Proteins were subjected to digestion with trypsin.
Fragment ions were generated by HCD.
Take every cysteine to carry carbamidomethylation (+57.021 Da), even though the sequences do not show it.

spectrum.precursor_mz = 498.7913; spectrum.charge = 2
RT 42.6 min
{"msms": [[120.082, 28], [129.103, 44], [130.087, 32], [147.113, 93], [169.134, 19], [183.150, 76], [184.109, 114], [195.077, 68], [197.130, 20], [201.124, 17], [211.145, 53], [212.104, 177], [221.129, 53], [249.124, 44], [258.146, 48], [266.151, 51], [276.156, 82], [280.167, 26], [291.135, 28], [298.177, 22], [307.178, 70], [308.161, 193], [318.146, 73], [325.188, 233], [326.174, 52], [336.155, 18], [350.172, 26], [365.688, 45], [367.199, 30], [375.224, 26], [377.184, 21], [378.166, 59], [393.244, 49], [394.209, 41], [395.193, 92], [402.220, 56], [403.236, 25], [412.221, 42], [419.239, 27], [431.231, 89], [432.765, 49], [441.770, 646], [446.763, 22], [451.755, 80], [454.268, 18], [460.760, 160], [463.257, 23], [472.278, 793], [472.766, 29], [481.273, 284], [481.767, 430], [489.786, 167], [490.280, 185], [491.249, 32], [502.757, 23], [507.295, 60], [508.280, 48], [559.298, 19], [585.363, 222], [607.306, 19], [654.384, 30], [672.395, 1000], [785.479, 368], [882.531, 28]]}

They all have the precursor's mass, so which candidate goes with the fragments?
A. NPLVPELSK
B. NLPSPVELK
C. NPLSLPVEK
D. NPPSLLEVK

Answer: C, NPLSLPVEK. Matched b and y ions per candidate: 8 for A, 7 for B, 13 for C and 7 for D.

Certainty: confident
Peak labels: 147.113 is y1 | 276.156 is y2 | 375.224 is y3 | 472.278 is y4 | 585.363 is y5 | 672.395 is y6 | 785.479 is y7 | 393.244 is y7(2+) | 882.531 is y8 | 441.770 is y8(2+) | 212.104 is b2 | 325.188 is b3 | 412.221 is b4 | 129.103 is y1-H2O | 130.087 is y1-NH3 | 258.146 is y2-H2O | 454.268 is y4-H2O | 654.384 is y6-H2O | 432.765 is y8-H2O(2+) | 195.077 is b2-NH3 | 307.178 is b3-H2O | 308.161 is b3-NH3 | 394.209 is b4-H2O | 395.193 is b4-NH3 | 507.295 is b5-H2O | 508.280 is b5-NH3 | 184.109 is a2 | 489.786 is prec-H2O(2+) | 490.280 is prec-NH3(2+) | 169.134 is PV-CO internal | 183.150 is PL-CO internal | 197.130 is PV internal | 201.124 is LS internal | 211.145 is PL internal | 280.167 is PLS-H2O internal | 298.177 is PLS internal | 326.174 is PVE internal